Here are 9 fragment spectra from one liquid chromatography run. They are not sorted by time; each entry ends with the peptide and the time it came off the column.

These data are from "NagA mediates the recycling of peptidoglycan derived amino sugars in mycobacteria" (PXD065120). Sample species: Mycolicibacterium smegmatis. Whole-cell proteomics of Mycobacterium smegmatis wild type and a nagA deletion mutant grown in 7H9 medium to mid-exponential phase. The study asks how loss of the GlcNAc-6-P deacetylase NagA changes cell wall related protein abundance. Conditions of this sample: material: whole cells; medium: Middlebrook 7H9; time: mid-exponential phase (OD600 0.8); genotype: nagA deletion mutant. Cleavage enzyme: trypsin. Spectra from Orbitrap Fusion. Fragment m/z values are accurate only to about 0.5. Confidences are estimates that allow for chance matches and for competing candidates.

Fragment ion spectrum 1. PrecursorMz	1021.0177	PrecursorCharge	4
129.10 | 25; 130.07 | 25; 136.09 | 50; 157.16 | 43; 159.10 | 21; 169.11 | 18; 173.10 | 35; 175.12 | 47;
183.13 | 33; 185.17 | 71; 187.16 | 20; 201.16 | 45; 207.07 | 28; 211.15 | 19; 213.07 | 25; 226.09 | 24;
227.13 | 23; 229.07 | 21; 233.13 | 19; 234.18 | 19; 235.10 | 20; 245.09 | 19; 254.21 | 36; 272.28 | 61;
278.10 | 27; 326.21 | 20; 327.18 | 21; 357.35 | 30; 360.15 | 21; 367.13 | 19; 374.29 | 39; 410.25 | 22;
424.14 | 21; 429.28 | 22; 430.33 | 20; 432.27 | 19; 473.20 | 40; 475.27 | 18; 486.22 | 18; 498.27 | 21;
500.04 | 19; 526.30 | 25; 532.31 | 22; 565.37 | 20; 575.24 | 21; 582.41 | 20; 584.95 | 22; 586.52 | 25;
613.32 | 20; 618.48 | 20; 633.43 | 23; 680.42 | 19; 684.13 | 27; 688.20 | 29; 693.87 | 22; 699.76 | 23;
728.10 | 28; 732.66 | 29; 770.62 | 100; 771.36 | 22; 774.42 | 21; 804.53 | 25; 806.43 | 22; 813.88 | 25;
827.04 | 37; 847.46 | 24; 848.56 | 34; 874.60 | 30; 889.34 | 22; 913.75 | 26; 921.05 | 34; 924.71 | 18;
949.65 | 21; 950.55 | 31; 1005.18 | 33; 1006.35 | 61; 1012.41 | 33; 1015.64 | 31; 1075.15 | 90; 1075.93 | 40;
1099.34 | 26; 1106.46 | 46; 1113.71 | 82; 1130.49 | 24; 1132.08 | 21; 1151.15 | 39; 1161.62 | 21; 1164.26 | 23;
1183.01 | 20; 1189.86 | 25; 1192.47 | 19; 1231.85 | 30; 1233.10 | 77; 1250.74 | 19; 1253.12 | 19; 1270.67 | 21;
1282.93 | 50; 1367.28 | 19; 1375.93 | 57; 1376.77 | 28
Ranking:
1. LASLMDIDPIYVWTHDSIGLGEDGPTHQPIEHLAALR - firm, 99%
What each peak is: 136.09 Y immonium, 157.16 a2 or y1-H2O, 159.10 W immonium, 175.12 y1, 185.17 b2, 254.21 b3-H2O, 272.28 b3, 498.27 b5-H2O, 613.32 b6-H2O, 680.42 y6, 921.05 y17++, 950.55 y26+++, 1005.18 y27+++, 1006.35 y19++, 1075.15 y29+++, 1106.46 y21++, 1113.71 y30+++, 1151.15 y31+++, 1233.10 y33+++, 1282.93 y24++, 1375.93 y25++
Elution time: 104.0 minutes

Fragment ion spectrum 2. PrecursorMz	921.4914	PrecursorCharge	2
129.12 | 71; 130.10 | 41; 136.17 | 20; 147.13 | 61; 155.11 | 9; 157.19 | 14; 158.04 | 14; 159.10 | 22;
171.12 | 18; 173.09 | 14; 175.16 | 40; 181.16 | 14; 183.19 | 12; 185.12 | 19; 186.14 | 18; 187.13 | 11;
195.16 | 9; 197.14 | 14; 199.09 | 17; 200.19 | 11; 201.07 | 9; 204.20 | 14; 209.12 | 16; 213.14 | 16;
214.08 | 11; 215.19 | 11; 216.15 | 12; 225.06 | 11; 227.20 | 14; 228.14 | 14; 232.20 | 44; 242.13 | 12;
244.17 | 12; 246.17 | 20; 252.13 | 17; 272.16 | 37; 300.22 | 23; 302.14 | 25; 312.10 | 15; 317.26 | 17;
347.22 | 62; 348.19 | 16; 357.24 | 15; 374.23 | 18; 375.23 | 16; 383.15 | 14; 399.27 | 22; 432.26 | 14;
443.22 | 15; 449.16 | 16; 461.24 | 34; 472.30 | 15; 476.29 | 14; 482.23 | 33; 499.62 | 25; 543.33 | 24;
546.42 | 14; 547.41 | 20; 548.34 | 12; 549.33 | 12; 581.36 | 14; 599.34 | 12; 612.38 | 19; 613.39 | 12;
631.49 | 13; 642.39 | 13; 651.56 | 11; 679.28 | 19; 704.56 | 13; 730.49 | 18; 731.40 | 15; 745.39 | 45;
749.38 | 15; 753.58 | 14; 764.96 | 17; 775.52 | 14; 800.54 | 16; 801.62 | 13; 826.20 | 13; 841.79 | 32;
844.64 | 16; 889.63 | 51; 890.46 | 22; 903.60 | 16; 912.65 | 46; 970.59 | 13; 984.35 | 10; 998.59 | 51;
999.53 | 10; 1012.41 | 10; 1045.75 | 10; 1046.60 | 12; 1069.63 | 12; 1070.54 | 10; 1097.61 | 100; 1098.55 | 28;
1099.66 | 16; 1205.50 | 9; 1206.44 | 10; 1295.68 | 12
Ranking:
1. WIADRINEVPTAETVK - firm, 99%
What each peak is: 129.12 y1-H2O, 147.13 y1, 228.14 y2-H2O, 246.17 y2, 272.16 a2, 300.22 b2, 347.22 y3, 476.29 y4, 547.41 y5, 642.39 b5, 745.39 y7, 844.64 y8, 912.65 prec-H2O++, 998.59 b8, 999.53 b8 isotope, 1097.61 b9, 1098.55 b9 isotope, 1295.68 b11
Elution time: 55.0 minutes

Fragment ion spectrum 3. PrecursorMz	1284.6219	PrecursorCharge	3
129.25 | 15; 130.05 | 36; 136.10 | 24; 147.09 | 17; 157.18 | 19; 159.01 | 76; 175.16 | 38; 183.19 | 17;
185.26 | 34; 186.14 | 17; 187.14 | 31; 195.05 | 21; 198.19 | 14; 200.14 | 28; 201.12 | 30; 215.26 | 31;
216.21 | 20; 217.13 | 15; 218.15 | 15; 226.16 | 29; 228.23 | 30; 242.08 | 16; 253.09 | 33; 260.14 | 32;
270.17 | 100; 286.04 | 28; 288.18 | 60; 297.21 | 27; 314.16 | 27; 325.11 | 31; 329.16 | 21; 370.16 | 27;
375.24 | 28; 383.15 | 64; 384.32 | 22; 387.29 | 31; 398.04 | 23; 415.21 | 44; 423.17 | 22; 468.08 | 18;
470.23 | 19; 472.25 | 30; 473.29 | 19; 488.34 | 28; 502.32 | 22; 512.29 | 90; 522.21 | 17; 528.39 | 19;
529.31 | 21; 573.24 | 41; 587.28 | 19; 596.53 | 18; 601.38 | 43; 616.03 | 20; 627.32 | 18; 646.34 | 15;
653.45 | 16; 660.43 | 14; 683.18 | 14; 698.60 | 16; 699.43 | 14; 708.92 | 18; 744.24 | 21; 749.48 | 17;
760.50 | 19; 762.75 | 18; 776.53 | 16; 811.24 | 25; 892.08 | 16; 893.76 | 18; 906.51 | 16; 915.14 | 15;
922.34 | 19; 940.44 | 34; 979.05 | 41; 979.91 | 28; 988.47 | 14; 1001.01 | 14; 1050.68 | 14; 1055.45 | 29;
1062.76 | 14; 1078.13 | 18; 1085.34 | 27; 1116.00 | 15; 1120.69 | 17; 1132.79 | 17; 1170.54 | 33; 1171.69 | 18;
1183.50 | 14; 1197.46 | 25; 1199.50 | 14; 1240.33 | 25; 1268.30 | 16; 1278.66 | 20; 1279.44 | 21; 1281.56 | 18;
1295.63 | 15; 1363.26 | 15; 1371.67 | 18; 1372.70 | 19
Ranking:
1. WTLAEPNGEQAYLDGHLPGAVYVSLDDELADHTVR - firm, 99%
What each peak is: 136.10 Y immonium, 159.01 W immonium, 175.16 y1, 201.12 b3++, 260.14 a2, 270.17 b2-H2O, 288.18 b2, 314.16 y5++, 375.24 y3, 472.25 b4, 512.29 y4, 528.39 y9++, 601.38 b5, 627.32 y5, 892.08 b16++, 940.44 y8, 979.05 y18++, 1055.45 y9, 1132.79 y21++, 1170.54 y10, 1171.69 y10 isotope, 1197.46 b11, 1278.66 prec-H2O+++
Elution time: 101.8 minutes

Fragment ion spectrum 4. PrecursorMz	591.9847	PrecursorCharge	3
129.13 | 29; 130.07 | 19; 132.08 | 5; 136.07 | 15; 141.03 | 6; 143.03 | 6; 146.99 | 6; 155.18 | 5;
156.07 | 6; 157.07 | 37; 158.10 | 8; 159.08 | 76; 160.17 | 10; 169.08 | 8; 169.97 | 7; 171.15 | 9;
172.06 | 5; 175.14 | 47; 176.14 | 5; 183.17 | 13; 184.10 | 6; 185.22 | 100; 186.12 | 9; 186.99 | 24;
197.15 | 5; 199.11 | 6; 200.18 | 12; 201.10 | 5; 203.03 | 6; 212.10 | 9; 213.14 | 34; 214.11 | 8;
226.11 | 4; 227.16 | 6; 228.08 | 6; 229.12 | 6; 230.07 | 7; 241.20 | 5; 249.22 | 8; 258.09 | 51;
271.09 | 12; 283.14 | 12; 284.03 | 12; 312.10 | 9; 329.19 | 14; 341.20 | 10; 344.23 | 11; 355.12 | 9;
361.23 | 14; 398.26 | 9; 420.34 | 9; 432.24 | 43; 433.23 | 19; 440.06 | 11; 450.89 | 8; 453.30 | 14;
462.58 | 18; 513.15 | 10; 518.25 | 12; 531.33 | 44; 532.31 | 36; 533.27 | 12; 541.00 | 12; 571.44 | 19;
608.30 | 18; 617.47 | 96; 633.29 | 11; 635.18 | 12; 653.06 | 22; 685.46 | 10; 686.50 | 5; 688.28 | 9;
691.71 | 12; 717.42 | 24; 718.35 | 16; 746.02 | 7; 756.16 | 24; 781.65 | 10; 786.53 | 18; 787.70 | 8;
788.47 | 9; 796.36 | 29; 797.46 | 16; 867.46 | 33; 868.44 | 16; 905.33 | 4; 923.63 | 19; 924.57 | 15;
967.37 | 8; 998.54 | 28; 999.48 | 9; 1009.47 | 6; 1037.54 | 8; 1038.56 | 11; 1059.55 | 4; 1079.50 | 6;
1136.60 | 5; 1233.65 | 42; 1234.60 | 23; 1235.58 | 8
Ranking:
1. IVADAAPGGVHTNPWLR - firm, 98%
What each peak is: 157.07 y1-H2O, 159.08 W immonium, 175.14 y1, 185.22 a2, 213.14 b2, 531.33 y9-H2O++, 571.44 y4, 617.47 y11++, 653.06 y12++, 685.46 y5, 686.50 y5 isotope, 688.28 y13++, 746.02 y14++, 781.65 y15++, 786.53 y6, 787.70 y6 isotope, 923.63 y7, 1079.50 y9, 1136.60 y10, 1233.65 y11, 1234.60 y11 isotope
Elution time: 51.8 minutes

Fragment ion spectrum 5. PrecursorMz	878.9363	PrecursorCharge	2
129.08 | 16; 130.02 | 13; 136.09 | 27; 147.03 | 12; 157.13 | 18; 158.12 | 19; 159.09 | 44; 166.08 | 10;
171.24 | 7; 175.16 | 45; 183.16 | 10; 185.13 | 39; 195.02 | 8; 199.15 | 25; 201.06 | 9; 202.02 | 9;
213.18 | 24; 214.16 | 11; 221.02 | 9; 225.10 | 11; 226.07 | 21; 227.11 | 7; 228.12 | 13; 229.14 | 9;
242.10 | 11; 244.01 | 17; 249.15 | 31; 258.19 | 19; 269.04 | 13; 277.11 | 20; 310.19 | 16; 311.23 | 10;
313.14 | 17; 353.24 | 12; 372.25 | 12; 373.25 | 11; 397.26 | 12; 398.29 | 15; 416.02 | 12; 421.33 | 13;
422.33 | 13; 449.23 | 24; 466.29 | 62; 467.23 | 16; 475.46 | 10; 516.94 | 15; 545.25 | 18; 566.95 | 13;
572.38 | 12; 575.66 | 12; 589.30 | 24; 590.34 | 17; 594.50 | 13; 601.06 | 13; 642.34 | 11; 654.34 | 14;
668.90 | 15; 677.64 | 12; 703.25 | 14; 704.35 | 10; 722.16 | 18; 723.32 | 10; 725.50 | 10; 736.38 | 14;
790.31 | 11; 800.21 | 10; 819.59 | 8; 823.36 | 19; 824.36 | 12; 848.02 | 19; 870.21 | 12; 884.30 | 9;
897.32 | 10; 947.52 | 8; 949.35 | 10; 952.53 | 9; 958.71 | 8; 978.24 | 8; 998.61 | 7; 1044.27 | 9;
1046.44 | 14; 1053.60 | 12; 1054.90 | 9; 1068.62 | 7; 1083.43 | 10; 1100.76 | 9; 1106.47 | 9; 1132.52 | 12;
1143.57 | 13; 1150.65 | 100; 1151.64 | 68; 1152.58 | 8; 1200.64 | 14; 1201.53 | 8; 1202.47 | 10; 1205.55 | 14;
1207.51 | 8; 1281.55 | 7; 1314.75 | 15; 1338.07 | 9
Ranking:
1. YLGSWPTESAAGAPPPR - firm, 99%
What each peak is: 157.13 y1-H2O, 158.12 y1-NH3, 159.09 W immonium, 175.16 y1, 249.15 a2, 277.11 b2, 421.33 b4, 449.23 y4-NH3, 466.29 y4, 467.23 y4 isotope, 589.30 b5-H2O, 668.90 y13++, 704.35 b6, 736.38 y8, 823.36 y9, 824.36 y9 isotope, 870.21 prec-H2O++, 952.53 y10, 1053.60 y11, 1150.65 y12, 1151.64 y12 isotope, 1202.47 b12-H2O
Elution time: 59.3 minutes

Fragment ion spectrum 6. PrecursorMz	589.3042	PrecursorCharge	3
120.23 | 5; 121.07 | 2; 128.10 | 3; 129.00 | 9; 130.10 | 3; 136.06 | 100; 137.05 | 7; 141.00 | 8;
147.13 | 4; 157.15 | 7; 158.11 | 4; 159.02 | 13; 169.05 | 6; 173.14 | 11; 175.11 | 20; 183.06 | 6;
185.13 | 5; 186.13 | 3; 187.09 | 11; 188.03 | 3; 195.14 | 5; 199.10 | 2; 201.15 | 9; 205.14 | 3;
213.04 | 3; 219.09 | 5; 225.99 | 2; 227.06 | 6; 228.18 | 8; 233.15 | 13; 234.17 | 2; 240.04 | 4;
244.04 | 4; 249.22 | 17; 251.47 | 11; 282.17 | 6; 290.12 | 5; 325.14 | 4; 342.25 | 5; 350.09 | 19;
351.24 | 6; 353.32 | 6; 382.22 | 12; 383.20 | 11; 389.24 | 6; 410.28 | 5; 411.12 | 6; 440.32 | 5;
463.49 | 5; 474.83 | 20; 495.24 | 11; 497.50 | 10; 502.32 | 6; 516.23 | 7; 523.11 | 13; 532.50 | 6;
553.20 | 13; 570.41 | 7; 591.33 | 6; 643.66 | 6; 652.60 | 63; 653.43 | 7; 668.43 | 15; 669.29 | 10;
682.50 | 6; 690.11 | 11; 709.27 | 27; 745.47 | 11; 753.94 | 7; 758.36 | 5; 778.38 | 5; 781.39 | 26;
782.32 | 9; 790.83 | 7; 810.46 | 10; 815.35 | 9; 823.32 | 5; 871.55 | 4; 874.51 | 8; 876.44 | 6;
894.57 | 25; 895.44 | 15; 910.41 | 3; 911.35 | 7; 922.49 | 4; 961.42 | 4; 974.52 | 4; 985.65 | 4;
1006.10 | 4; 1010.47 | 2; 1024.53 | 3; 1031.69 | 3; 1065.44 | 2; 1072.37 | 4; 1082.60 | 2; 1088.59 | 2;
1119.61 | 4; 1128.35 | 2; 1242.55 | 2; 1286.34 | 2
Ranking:
1. ADYLGASGHLIDAVAHR - firm, 99%
What each peak is: 136.06 Y immonium, 159.02 a2, 169.05 b2-H2O, 175.11 y1, 187.09 b2, 350.09 b3, 351.24 b3 isotope, 383.20 y3, 553.20 y5, 591.33 b6, 652.60 y13++, 668.43 y6, 709.27 y14++, 781.39 y7, 782.32 y7 isotope, 894.57 y8, 895.44 y8 isotope, 1031.69 y9, 1088.59 y10
Elution time: 59.5 minutes

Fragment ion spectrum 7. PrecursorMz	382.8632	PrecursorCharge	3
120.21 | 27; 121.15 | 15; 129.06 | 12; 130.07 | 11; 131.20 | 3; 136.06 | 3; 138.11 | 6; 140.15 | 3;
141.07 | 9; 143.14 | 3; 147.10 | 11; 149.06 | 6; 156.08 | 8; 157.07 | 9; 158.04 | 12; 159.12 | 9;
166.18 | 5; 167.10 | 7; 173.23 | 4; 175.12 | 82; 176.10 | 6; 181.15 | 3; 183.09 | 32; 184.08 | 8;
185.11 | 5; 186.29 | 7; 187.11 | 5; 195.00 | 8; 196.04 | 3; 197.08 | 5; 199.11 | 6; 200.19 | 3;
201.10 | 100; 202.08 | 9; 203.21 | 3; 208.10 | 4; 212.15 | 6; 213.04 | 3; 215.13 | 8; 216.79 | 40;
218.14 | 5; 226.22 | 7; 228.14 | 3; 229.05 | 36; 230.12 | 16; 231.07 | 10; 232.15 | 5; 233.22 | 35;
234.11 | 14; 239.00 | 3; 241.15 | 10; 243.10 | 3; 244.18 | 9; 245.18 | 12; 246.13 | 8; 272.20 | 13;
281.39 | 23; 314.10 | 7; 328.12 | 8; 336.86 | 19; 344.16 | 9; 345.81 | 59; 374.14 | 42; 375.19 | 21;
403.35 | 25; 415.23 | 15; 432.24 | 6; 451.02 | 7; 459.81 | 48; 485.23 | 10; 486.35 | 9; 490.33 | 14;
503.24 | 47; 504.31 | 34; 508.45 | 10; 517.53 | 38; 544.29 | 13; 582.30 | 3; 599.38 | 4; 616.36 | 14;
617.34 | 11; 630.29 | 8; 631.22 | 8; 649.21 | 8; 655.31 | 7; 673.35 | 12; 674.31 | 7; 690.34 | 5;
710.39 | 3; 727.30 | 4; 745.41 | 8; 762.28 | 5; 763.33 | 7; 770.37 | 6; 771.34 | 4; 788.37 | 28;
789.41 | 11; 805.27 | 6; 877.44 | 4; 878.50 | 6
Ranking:
1. LDLDEETRR - firm, 99%
What each peak is: 157.07 y1-H2O, 158.04 y1-NH3, 175.12 y1, 201.10 a2, 216.79 y3++, 229.05 b2 or b4++, 281.39 y4++, 345.81 y5++, 403.35 y6++, 415.23 y3-NH3, 432.24 y3, 459.81 y7++, 517.53 y8++, 690.34 y5, 805.27 y6
Elution time: 26.6 minutes

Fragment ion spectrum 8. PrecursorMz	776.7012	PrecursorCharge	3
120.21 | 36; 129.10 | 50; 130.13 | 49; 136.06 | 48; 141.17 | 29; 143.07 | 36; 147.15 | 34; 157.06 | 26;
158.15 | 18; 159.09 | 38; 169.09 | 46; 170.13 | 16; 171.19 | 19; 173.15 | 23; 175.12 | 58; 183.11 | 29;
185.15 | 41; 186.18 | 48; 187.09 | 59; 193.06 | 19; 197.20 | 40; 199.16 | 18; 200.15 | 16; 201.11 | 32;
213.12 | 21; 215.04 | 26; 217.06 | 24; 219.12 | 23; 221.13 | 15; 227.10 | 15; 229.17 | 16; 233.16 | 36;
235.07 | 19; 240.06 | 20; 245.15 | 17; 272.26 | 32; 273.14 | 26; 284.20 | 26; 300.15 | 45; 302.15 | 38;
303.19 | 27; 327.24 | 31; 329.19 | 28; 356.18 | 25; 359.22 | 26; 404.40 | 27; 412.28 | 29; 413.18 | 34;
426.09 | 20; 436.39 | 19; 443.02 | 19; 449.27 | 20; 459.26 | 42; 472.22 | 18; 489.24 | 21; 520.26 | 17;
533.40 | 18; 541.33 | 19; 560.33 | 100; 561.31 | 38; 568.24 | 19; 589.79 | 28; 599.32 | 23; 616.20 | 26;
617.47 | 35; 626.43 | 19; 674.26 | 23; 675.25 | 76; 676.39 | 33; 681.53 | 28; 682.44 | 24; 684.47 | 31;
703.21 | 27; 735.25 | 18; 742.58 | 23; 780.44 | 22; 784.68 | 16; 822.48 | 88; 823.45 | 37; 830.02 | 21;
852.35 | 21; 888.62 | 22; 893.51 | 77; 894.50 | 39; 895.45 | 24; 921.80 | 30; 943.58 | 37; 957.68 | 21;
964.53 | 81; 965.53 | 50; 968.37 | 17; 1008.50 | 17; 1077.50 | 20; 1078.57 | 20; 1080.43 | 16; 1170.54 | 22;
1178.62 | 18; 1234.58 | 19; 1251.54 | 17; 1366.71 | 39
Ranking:
1. LWNSDQGYDATLAAFDASVQR - firm, 99%
What each peak is: 120.21 F immonium, 136.06 Y immonium, 159.09 W immonium, 175.12 y1, 245.15 y4++, 272.26 a2, 300.15 b2, 303.19 y2, 489.24 y4, 560.33 y5, 561.31 y5 isotope, 589.79 y11++, 616.20 b5, 617.47 b11-H2O++, 626.43 b11++, 675.25 y6, 676.39 y6 isotope, 822.48 y7, 823.45 y7 isotope, 893.51 y8, 894.50 y8 isotope, 964.53 y9, 965.53 y9 isotope, 1077.50 y10 or b20++, 1178.62 y11, 1251.54 b11
Elution time: 101.0 minutes

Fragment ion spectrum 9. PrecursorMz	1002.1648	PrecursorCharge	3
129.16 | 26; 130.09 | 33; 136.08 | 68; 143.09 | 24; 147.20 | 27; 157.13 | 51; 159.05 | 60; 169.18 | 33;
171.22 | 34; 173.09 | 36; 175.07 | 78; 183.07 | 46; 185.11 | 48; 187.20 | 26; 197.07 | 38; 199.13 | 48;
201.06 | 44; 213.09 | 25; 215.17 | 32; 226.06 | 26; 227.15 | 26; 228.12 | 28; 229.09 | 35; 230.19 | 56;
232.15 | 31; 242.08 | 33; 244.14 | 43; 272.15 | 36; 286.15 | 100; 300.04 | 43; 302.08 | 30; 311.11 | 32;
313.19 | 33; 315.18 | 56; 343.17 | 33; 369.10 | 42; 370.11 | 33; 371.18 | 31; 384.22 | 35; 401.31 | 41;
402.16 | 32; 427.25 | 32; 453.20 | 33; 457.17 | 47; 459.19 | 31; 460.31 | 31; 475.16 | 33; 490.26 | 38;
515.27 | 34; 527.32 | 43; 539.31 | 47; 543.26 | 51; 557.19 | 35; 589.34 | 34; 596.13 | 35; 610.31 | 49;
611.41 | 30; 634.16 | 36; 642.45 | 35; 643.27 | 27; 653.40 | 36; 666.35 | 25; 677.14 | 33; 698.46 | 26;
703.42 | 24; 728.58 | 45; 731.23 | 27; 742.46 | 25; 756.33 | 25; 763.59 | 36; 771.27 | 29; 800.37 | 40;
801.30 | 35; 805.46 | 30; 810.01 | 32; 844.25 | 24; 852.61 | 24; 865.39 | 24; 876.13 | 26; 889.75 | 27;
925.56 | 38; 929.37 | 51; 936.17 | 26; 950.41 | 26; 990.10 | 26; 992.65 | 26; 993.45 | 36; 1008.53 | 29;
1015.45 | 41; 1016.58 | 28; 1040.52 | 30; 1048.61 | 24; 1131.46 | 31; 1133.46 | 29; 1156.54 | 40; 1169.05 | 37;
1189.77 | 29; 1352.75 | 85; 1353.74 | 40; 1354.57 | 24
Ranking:
1. LGDISAAIGAVADDYGYPVNLEFGGHGLGR - firm, 99%
What each peak is: 136.08 Y immonium, 143.09 a2, 157.13 y1-H2O, 175.07 y1, 232.15 y2, 286.15 b3, 384.22 y4-H2O, 539.31 y5, 557.19 b6, 610.31 b7-H2O, 653.40 y7, 800.37 y8, 929.37 y9, 950.41 b11-H2O, 1156.54 y11, 1352.75 y13, 1353.74 y13 isotope
Elution time: 104.5 minutes